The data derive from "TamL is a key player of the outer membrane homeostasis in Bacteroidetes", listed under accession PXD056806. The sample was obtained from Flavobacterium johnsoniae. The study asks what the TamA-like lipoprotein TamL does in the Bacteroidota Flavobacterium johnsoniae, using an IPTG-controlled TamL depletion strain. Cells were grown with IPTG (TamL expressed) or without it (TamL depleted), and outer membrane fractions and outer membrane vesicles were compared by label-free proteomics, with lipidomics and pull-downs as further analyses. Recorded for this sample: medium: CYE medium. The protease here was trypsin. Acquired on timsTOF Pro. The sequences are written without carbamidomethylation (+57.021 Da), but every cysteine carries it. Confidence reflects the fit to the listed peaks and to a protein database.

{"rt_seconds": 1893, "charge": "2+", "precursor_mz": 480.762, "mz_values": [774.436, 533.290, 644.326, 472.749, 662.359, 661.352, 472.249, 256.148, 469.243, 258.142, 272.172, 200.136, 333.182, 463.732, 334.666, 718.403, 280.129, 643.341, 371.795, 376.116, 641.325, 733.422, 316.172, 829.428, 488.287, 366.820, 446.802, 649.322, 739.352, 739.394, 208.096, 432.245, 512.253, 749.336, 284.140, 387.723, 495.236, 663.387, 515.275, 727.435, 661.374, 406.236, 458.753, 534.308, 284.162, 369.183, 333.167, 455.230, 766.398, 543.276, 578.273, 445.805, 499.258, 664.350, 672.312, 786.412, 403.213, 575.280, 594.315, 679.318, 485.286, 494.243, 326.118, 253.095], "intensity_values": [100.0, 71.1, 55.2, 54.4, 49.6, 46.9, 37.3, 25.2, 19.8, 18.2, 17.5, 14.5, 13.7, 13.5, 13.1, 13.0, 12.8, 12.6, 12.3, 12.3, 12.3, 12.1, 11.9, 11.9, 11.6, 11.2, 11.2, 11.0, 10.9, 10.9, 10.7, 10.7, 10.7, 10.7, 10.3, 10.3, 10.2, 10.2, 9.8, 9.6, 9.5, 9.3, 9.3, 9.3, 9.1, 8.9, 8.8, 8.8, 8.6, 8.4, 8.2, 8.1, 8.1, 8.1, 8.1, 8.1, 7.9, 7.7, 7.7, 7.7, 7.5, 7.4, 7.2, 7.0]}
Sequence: WLQTVGEK
How sure: very strong, 99%
Mods: none | Theoretical neutral mass: 959.5076 Da | Explained intensity: 40% | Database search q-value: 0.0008
Assignments:
333.18,y3
432.25,y4
533.29,y5
661.35,y6
774.44,y7
387.72,y7²⁺
258.14,y2-H2O
515.28,y5-H2O
643.34,y6-H2O
644.33,y6-NH3
512.25,b4-NH3
272.17,a2
472.25,prec-NH3²⁺